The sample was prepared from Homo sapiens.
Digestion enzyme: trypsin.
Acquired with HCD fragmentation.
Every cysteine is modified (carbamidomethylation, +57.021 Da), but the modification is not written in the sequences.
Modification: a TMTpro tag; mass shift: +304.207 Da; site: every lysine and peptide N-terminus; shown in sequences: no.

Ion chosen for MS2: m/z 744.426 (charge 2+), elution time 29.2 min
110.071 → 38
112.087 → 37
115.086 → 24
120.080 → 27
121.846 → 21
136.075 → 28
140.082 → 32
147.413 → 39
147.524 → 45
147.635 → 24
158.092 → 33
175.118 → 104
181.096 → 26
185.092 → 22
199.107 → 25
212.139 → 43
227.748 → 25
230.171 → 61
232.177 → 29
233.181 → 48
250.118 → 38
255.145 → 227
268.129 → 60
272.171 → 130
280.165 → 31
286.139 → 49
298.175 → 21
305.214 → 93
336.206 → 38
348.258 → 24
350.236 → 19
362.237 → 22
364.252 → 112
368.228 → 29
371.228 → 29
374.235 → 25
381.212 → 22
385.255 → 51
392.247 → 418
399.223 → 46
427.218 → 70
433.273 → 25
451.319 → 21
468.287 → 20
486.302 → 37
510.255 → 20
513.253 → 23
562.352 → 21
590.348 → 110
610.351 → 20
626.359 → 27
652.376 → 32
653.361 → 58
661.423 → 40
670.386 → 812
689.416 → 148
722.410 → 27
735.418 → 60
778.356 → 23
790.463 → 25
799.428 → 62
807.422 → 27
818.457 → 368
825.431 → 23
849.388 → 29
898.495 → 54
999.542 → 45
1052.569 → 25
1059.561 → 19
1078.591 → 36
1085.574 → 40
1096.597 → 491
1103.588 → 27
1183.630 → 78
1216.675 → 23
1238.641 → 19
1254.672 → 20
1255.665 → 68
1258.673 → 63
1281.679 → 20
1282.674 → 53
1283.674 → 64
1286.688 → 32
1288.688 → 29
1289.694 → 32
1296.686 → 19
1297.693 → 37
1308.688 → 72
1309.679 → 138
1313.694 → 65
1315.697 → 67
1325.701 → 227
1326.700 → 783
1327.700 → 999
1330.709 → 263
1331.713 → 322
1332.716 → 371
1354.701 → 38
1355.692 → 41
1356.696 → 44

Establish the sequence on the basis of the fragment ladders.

The precursor, m/z 744.426 with charge state 2+, has neutral mass 1486.837 Da.

Start at 19.018 (water plus a proton) and follow the y series from the C-terminus:
y1 175.118: +156.100 = R
y2 272.171: +97.053 = P
y3 385.255: +113.084 = L/I
y4 486.302: +101.047 = T
y6 670.386: +184.084 = maybe P + S; order not shown
y7 799.428: +129.042 = E
y8 898.495: +99.067 = V
y9 999.542: +101.047 = T
y10 1096.597: +97.055 = P
Interval from the last y ion to the full peptide (MH+): 391.25 = S with the terminal +304.21

b ladder, starting at 1.007 for a proton, read from the N-terminus:
b1 392.247: +391.240 = S with the terminal +304.21
b3 590.348: +198.101 = maybe P + T; order not shown
b4 689.416: +99.068 = V
b5 818.457: +129.041 = E
b? 1103.588: +285.131 = maybe E + R, or V + W; order not shown
b? 1216.675: +113.087 = L/I
From the final b ion to the whole peptide (MH+ minus water): 253.16 = maybe P + R; order not shown

That gives SPTVE{184.084}TLPR; these steps do not settle the rest. Any L could be I.

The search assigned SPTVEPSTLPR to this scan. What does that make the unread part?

PS accounts for the 184.084 gap (calc. 184.085).
Its calculated mass is 1486.832 Da, and the precursor gives 1486.837.

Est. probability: 0.99
Fragment annotation: 112.087: imm R-NH3, 158.092: y1-NH3, 175.118: y1, 255.145: y2-NH3, 268.129: internal-PST-H2O, 272.171: y2, 280.165: internal-PTV-H2O, 286.139: internal-PST, 298.175: internal-PTV, 305.214: intact tag, 364.252: a1, 368.228: y3-NH3, 385.255: y3, 392.247: b1, 399.223: internal-PSTL, 427.218: internal-PTVE, 468.287: y4-H2O, 486.302: y4, 562.352: a3, 590.348: b3, 652.376: y6-H2O, 653.361: y6-NH3, 661.423: a4, 670.386: y6, 689.416: b4, 735.418: prec-H2O++, 790.463: a5, 799.428: y7, 818.457: b5, 898.495: y8, 999.542: y9, 1078.591: y10-H2O, 1085.574: b8-H2O, 1096.597: y10, 1103.588: b8, 1216.675: b9